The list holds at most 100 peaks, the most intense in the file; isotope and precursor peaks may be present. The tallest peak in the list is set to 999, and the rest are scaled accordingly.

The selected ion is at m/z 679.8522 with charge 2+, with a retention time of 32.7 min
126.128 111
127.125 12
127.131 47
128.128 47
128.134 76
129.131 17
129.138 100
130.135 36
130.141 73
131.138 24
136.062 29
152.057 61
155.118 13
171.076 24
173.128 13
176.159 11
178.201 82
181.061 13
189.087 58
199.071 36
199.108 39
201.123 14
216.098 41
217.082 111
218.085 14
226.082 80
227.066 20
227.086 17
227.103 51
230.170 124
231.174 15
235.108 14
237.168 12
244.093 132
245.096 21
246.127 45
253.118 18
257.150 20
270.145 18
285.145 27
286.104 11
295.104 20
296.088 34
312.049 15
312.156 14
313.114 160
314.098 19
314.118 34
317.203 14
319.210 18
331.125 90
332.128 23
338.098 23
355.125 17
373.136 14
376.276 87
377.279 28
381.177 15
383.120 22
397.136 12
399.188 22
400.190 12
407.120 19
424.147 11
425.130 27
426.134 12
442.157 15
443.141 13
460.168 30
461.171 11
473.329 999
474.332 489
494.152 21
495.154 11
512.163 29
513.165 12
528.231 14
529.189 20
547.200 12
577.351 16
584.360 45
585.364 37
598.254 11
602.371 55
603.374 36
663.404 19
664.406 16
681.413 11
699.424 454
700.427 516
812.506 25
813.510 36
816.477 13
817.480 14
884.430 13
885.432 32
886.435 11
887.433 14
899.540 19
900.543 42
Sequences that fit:
  SENESLPEPK[TMT6plex], probability 0.99
Modified residues: a TMT 6/10/11-plex tag on K10
Mass error: -2.2 ppm
Bonds covered: 8 of 9
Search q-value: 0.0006
Protein: MICOS complex subunit Mic27 (Apool, Q78IK4)
Location: 187-196
Species: Mus musculus
Order not shown by the fragments: S1-E2
Fragment annotation:
m/z 126.128: tag reporter
m/z 127.125: tag reporter
m/z 127.131: tag reporter
m/z 128.128: tag reporter
m/z 128.134: tag reporter
m/z 129.131: tag reporter
m/z 129.138: tag reporter
m/z 130.135: tag reporter
m/z 130.141: tag reporter
m/z 131.138: tag reporter
m/z 173.128: internal SL-CO
m/z 189.087: a2
m/z 199.071: b2-H2O
m/z 199.108: internal PE-CO
m/z 201.123: internal SL
m/z 216.098: internal EN-CO
m/z 217.082: b2
m/z 218.085: b2 M+1
m/z 226.082: internal EN-H2O
m/z 227.086: internal EN-H2O M+1
m/z 227.103: internal PE
m/z 230.170: whole tag
m/z 231.174: whole tag M+1
m/z 244.093: internal EN
m/z 245.096: internal EN M+1
m/z 313.114: b3-H2O
m/z 314.098: b3-NH3
m/z 314.118: b3-H2O M+1
m/z 331.125: b3
m/z 332.128: b3 M+1
m/z 355.125: internal ENE-H2O
m/z 373.136: internal ENE
m/z 376.276: y1
m/z 377.279: y1 M+1
m/z 442.157: b4-H2O
m/z 443.141: b4-NH3
m/z 460.168: b4
m/z 461.171: b4 M+1
m/z 473.329: y2
m/z 474.332: y2 M+1
m/z 529.189: b5-H2O
m/z 547.200: b5
m/z 584.360: y3-H2O
m/z 602.371: y3
m/z 603.374: y3 M+1
m/z 681.413: y4-H2O
m/z 699.424: y4
m/z 812.506: y5
m/z 899.540: y6

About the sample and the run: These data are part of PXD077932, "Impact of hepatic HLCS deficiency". Species: Mus musculus. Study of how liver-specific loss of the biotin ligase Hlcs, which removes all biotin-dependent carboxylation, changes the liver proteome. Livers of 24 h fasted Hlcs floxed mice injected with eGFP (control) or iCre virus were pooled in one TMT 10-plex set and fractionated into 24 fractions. Conditions of this sample: run type: fraction series; material: liver; genotype: Hlcs floxed; time: 24 h fasted; tmt mix: eGFP-injected control and iCre-injected Hlcs liver knockout; fraction: 18. Proteins were subjected to digestion with trypsin. MS2 spectra: HCD, acquired on Orbitrap Fusion Lumos.